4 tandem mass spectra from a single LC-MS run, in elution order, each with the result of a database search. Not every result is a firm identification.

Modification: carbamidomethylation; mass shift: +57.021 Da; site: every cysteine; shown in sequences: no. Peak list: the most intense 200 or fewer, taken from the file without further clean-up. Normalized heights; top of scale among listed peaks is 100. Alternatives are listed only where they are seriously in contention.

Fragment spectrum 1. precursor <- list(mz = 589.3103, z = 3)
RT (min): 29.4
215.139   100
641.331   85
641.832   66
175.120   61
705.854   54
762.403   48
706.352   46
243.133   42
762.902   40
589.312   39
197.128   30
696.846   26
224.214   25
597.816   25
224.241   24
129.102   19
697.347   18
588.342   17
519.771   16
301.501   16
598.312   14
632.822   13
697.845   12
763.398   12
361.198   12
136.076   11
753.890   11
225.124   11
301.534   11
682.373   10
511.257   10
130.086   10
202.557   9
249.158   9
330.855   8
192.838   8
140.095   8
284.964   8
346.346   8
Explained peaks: 175.120 y1 +R, 519.771 y8(2+), 597.816 y10(2+) +GV, 641.331 y11(2+) +S, 705.854 y12(2+) +E, 762.403 y13(2+) +L, 243.133 b2 +EL, 511.257 y8-NH3(2+), 632.822 y11-NH3(2+), 696.846 y12-H2O(2+), 753.890 y13-NH3(2+), 225.124 b2-H2O, 215.139 a2, 589.312 parent(3+), 598.312 y10(2+)+i, 641.832 y11(2+)+i, 697.347 y12-H2O(2+)+i, 697.845 y12-H2O(2+)+2i, 706.352 y12(2+)+i, 762.902 y13(2+)+i, 763.398 y13(2+)+2i
Best candidate: ELLESGVHFGHQTRR
Chance of being right: 90%
Modified residues: none | Chemical formula: C76H120N26O23 | Calculated mass: 1764.9020 Da | Precursor error: +4.0 ppm | Explained intensity: 75% | Taxon: Streptomyces peucetius | Stretches of unproven order: E1-L2, G6-V7, H8-R14

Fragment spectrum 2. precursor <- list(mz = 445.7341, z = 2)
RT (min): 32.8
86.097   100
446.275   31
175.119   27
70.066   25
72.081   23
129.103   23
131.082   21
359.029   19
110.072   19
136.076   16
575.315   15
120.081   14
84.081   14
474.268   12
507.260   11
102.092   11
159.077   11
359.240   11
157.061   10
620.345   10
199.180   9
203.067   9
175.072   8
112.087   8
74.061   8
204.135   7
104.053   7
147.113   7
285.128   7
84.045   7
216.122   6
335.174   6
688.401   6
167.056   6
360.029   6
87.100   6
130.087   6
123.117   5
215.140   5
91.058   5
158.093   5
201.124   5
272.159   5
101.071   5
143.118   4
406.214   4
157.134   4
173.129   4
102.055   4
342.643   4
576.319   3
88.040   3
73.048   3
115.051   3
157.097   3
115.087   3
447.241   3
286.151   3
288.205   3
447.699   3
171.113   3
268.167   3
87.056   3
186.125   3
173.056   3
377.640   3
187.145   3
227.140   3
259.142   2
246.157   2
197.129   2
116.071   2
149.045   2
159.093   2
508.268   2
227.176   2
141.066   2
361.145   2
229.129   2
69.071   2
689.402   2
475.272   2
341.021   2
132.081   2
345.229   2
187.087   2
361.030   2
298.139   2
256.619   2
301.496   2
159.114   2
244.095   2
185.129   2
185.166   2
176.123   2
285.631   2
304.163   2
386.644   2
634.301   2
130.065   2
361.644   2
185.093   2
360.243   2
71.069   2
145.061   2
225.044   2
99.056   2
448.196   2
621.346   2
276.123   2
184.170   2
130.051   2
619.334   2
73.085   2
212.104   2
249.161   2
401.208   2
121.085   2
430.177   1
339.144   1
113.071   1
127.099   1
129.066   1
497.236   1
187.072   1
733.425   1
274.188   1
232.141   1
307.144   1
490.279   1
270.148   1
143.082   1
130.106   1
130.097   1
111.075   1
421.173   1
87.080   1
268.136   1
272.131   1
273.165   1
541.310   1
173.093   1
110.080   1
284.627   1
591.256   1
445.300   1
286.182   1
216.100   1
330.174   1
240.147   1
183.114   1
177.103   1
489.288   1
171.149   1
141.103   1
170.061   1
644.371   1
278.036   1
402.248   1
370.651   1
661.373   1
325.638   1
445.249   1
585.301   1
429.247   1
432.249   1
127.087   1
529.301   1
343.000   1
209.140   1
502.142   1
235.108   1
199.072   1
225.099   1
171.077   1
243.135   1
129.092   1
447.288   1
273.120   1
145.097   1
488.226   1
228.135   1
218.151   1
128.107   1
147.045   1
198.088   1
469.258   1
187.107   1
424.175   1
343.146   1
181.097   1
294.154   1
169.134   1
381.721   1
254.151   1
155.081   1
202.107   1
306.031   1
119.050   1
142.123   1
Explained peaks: 175.119 y1 +R, 246.157 y2 +A, 359.240 y3 +L, 575.315 y5 +ES, 688.401 y6 +L, 203.067 b2 +SD, 158.093 y1-NH3, 229.129 y2-NH3, 429.247 y4-NH3, 298.139 b3-H2O, 175.072 a2, 84.045 immonium E-H2O, 86.097 immonium L/I, 88.040 immonium D, 102.055 immonium E, 112.087 immonium R-NH3, 87.100 immonium L/I+i, 176.123 y1+i, 360.243 y3+i, 576.319 y5+i, 689.402 y6+i
Best candidate: SDLESLAR
Chance of being right: 55%
Also possible: SDTVEIAR [10%]
Probably co-isolated: SAIITAMGK (2+), giving 147.113 y1, 159.077 b2, 204.135 y2, 272.159 b3, 335.174 y3, 406.214 y4, 507.260 y5, 620.345 y6, 733.425 y7

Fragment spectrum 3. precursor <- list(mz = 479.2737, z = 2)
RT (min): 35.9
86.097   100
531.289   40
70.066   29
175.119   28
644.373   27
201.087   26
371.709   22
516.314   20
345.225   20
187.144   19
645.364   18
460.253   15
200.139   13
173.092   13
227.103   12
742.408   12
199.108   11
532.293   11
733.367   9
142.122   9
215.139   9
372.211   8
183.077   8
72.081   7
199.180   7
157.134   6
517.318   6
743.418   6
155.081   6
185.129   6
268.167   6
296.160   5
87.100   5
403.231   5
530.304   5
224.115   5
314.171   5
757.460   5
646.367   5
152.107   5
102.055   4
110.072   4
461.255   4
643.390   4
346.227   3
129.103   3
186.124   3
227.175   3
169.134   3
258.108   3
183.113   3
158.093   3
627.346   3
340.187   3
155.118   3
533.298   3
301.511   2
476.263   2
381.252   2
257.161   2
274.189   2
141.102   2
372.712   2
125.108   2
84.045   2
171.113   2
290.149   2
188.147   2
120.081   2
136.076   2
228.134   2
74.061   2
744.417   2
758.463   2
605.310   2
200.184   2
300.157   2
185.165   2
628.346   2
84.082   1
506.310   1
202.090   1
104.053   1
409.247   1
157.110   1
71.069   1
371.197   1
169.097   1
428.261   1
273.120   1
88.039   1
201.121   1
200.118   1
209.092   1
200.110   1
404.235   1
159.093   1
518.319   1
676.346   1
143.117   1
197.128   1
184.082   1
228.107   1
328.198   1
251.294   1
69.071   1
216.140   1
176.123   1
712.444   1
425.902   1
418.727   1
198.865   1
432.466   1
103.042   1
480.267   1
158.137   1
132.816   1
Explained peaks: 175.119 y1 +R, 531.289 y4 +DIQ, 644.373 y5 +L, 757.460 y6 +L, 201.087 b2 +EA, 314.171 b3 +L, 157.110 y1-H2O, 158.093 y1-NH3, 627.346 y5-NH3, 183.077 b2-H2O, 296.160 b3-H2O, 409.247 b4-H2O, 102.055 a1, 173.092 a2, 157.134 int AL-CO, 185.129 int AL, 199.180 int LL-CO, 227.175 int LL, 84.045 immonium E-H2O, 86.097 immonium L/I, 88.039 immonium D, 87.100 immonium L/I+i, 158.137 int AL-CO+i, 176.123 y1+i, 184.082 b2-H2O+i, 202.090 b2+i, 532.293 y4+i, 533.298 y4+2i, 628.346 y5-NH3+i, 758.463 y6+i
Best candidate: EALLDIQR
Chance of being right: 55%

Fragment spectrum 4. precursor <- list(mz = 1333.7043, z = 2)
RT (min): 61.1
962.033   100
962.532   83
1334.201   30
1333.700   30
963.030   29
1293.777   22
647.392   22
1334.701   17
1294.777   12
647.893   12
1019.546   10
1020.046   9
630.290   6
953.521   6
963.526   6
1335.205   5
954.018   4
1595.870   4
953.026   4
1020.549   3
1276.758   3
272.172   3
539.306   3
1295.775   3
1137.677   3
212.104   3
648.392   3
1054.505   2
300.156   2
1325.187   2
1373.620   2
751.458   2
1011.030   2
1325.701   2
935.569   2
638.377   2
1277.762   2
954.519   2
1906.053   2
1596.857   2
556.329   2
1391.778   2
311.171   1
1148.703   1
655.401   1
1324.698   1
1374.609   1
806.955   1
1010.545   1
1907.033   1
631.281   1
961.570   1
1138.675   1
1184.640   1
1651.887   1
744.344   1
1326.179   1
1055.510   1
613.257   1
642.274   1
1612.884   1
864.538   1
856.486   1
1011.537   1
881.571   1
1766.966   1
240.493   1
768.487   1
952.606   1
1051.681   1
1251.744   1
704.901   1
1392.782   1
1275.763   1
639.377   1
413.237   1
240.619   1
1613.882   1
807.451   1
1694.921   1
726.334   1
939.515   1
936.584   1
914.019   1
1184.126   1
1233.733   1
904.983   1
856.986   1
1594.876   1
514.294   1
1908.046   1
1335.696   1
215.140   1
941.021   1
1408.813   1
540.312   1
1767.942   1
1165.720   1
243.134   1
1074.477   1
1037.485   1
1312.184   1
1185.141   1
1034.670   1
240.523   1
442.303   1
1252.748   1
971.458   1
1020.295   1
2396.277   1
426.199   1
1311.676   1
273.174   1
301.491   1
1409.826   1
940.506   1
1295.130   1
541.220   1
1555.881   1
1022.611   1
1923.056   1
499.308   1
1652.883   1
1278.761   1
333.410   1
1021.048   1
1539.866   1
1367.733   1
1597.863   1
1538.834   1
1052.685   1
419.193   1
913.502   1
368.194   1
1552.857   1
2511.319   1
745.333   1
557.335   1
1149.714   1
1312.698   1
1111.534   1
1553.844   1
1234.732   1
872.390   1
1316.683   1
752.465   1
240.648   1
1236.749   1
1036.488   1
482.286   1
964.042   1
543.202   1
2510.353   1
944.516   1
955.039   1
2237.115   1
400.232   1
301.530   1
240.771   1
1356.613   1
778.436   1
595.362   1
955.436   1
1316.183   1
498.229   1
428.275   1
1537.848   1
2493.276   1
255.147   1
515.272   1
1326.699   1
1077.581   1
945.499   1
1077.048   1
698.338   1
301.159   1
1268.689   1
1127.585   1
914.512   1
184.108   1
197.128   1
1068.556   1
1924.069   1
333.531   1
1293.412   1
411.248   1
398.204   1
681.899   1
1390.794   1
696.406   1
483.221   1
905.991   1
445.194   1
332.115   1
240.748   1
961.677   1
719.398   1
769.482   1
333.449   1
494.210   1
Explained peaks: 272.172 y2 +PR, 428.275 y3 +R, 499.308 y4 +A, 556.329 y5 +G, 655.401 y6 +V, 768.487 y7 +L, 881.571 y8 +L, 952.606 y9 +A, 1051.681 y10 +V, 1165.720 y11 +N, 1236.749 y12 +A, 1293.777 y13 +G, 647.392 y13(2+), 1408.813 y14 +D, 704.901 y14(2+), 1555.881 y15 +F, 778.436 y15(2+), 1612.884 y16 +G, 806.955 y16(2+), 856.486 y17(2+) +V, 913.502 y18(2+) +N, 1923.056 y19 +P, 962.033 y19(2+), 1019.546 y20(2+) +D, 1127.585 y22(2+) +TD, 1184.126 y23(2+) +I, 300.156 b3 +GIE, 413.237 b4 +I, 744.344 b7 +TDD, 955.436 b9 +PN, 1054.505 b10 +V, 1111.534 b11 +G, 1373.620 b13 +FD, 255.147 y2-NH3, 411.248 y3-NH3, 482.286 y4-NH3, 539.306 y5-NH3, 638.377 y6-NH3, 751.458 y7-NH3, 864.538 y8-NH3, 1276.758 y13-NH3, 1390.794 y14-H2O, 1391.778 y14-NH3, 1538.834 y15-NH3, 1594.876 y16-H2O, 1595.870 y16-NH3, 953.026 y19-H2O(2+), 953.521 y19-NH3(2+), 1010.545 y20-H2O(2+), 1011.030 y20-NH3(2+), 1068.556 y21-NH3(2+), 726.334 b7-H2O, 1036.488 b10-H2O, 1037.485 b10-NH3, 1324.698 parent-H2O(2+), 1333.700 parent(2+), 184.108 int PN-CO, 197.128 int IT-H2O, 212.104 int PN, 215.140 int IT, 243.134 int IE, 311.171 int PNV, 368.194 int PNVG, 419.193 int VGFD, 426.199 int DPNV, 445.194 int ITDD, 630.290 int PNVGFD, 273.174 y2+i, 301.159 b3+i, 540.312 y5-NH3+i, 557.335 y5+i, 639.377 y6-NH3+i, 647.893 y13(2+)+i, 648.392 y13(2+)+2i, 752.465 y7-NH3+i, 807.451 y16(2+)+i, 856.986 y17(2+)+i, 954.018 y19-NH3(2+)+i, 954.519 y19-NH3(2+)+2i, 962.532 y19(2+)+i, 963.030 y19(2+)+2i, 963.526 y19(2+)+3i, 1011.537 y20-NH3(2+)+i, 1020.046 y20(2+)+i, 1020.549 y20(2+)+2i, 1021.048 y20(2+)+3i, 1052.685 y10+i, 1055.510 b10+i, 1277.762 y13-NH3+i, 1278.761 y13-NH3+2i, 1294.777 y13+i, 1295.775 y13+2i, 1334.201 parent(2+)+i, 1334.701 parent(2+)+2i, 1335.205 parent(2+)+3i, 1392.782 y14-NH3+i, 1409.826 y14+i, 1613.882 y16+i, 1924.069 y19+i
Best candidate: GIEITDDPNVGFDGANVALLVGARPR
Chance of being right: 90%
Modified residues: none | Chemical formula: C116H188N34O38 | Calculated mass: 2665.3824 Da | Precursor error: +4.4 ppm | Explained intensity: 88% | Taxon: Streptomyces peucetius | Stretches of unproven order: G1-E3, T5-D6, P25-R26

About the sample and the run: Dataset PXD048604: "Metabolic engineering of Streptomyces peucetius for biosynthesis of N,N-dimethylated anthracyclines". The analysed material came from Streptomyces peucetius subsp. caesius. The proteins underwent trypsin digestion. Data were collected with HCD fragmentation on Q Exactive HF.